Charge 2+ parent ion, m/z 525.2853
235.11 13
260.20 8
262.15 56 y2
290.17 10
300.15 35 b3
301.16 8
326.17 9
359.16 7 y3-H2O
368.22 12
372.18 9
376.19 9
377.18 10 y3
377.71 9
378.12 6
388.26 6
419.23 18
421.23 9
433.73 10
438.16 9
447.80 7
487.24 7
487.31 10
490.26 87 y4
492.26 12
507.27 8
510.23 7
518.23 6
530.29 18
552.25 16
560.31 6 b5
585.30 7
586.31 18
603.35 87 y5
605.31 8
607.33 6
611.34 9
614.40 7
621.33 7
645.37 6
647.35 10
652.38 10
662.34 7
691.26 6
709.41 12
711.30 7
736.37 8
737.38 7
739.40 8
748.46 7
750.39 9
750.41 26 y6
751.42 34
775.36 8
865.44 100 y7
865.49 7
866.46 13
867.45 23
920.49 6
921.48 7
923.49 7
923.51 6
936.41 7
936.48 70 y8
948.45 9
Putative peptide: IADFIIDSR - firm, 99%
Molecular formula: C47H76N12O15; Calculated mass: 1048.5553 Da; Error: +0.7 ppm; Share of listed intensity explained: 48%; Cleavages seen: 7 of 8; From protein: Colicin V production protein, hypothetical (BruAb1_0470, Q57ER9); Residues: 87-95; Order taken from the database: S8-R9

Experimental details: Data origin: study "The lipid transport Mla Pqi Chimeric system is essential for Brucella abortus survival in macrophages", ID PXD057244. Organism(s): Brucella abortus. Recorded for this sample: material: cell lysate; extract: Strep-tag affinity pull-down of MpcA (MagStrep XT beads). Digestion enzyme: trypsin. The experiment used timsTOF Pro as its mass spectrometer.